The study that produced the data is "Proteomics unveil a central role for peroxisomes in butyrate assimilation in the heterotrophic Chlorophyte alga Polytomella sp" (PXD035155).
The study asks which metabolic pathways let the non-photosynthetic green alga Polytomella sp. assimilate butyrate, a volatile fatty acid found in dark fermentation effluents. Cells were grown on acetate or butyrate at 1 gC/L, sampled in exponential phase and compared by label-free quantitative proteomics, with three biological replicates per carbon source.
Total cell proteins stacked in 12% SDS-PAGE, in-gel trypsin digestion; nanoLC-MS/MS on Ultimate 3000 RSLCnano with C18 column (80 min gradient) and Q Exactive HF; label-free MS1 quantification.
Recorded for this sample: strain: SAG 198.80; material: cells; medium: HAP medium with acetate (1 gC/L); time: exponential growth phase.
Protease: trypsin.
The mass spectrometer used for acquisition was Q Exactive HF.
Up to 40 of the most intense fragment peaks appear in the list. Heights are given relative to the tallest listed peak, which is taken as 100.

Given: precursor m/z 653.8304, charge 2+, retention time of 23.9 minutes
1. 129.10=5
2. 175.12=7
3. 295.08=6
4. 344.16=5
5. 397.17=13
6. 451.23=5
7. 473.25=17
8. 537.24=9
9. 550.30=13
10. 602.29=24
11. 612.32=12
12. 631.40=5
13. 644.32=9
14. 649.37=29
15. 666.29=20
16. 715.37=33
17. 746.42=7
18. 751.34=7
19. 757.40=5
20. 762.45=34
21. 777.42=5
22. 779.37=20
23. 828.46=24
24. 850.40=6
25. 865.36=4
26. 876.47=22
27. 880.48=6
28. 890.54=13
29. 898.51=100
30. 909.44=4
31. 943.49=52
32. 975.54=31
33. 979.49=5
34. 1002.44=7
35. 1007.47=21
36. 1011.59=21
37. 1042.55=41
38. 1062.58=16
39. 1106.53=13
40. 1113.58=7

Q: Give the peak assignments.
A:
mz,ion
175.12,y1
451.23,y3
550.30,y4
649.37,y5
762.45,y6
890.54,y7

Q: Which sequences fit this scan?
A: DEGDKLVVFER
Probability: 99%

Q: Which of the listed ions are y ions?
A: y1, y3, y4, y5, y6 and y7.

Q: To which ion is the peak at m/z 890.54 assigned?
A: The m/z 890.54 peak is y7, meaning the last 7 residues (KLVVFER), charge 1+.

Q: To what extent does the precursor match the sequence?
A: Calculation gives m/z 653.8355, hence an error of -7.8 ppm.